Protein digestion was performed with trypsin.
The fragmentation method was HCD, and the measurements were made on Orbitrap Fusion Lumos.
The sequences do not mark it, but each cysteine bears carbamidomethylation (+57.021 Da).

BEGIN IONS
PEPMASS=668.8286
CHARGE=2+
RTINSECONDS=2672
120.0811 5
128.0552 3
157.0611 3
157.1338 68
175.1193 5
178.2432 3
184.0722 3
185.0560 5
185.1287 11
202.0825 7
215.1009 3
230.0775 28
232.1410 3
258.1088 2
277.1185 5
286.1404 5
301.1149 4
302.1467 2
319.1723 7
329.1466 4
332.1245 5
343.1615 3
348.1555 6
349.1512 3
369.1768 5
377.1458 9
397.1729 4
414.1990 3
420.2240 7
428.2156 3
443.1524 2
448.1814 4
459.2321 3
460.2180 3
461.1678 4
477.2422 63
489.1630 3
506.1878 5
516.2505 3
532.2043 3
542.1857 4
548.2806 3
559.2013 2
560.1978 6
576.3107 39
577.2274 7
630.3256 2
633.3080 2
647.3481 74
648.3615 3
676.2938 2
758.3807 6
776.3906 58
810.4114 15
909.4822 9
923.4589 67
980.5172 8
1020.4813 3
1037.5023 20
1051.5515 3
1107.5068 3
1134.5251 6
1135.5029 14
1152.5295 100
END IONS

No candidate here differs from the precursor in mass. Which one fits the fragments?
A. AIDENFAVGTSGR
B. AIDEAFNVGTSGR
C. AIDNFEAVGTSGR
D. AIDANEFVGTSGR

C, sequence AIDNFEAVGTSGR. b and y ion matches: 11 for A, 10 for B, 14 for C and 10 for D.

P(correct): 0.99
Ion assignments:
y11: 1152.5295
y7: 647.3481
a2: 157.1338
y9: 923.4589
y5: 477.2422
y8: 776.3906
y6: 576.3107
internal-DN: 230.0775
y10: 1037.5023
y11-NH3: 1135.5029
b2: 185.1287
internal-DNF: 377.1458
y3: 319.1723
internal-DN-CO: 202.0825
y4: 420.2240
y8-H2O: 758.3807
y11-H2O: 1134.5251
internal-FEA: 348.1555
internal-FE: 277.1185
y1: 175.1193
F immonium: 120.0811
internal-DNFE: 506.1878
b4-NH3: 397.1729
y2: 232.1410
b4: 414.1990
y5-NH3: 460.2180
internal-IDN: 343.1615
y10-NH3: 1020.4813
y5-H2O: 459.2321
y3-NH3: 302.1467
y12²⁺: 633.3080
y7-NH3: 630.3256